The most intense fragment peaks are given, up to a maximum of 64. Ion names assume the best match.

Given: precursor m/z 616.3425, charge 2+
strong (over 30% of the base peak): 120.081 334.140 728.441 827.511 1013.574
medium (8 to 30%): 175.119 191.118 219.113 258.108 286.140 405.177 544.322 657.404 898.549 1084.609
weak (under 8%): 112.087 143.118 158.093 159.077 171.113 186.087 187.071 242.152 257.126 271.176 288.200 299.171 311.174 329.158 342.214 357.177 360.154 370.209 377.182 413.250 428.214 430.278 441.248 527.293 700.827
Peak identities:
mz,ion
112.087,Imm-R-NH3
120.081,Imm-F
143.118,internal-AV-CO
158.093,y1-NH3
159.077,internal-AD-CO
171.113,internal-AV
175.119,y1
186.087,internal-NA
187.071,internal-AD
191.118,a2
219.113,b2
242.152,internal-AVA
257.126,internal-NAA
258.108,internal-ADA
271.176,y2-NH3
286.140,internal-DAV
288.200,y2
299.171,internal-ALN
334.140,b3
342.214,y3-NH3
357.177,internal-ADAV
370.209,internal-ALNA
377.182,a4
405.177,b4
413.250,y4-NH3
430.278,y4
527.293,y5-NH3
544.322,y5
657.404,y6
728.441,y7
827.511,y8
898.549,y9
1013.574,y10
1084.609,y11
Best hit: FADAVALNAALR
ID confidence: 99%
Modified residues: none
Molecular formula: C55H90N16O16
Intensity explained: 97%
Backbone bonds with an ion: 10 of 11
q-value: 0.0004
Order not shown by the fragments: none

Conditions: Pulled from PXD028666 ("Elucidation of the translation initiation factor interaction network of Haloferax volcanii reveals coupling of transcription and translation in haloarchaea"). The origin of the sample is Haloferax volcanii. Proteolytic enzyme: trypsin. The measurements used LTQ Orbitrap Velos as the mass spectrometer and HCD for fragmentation.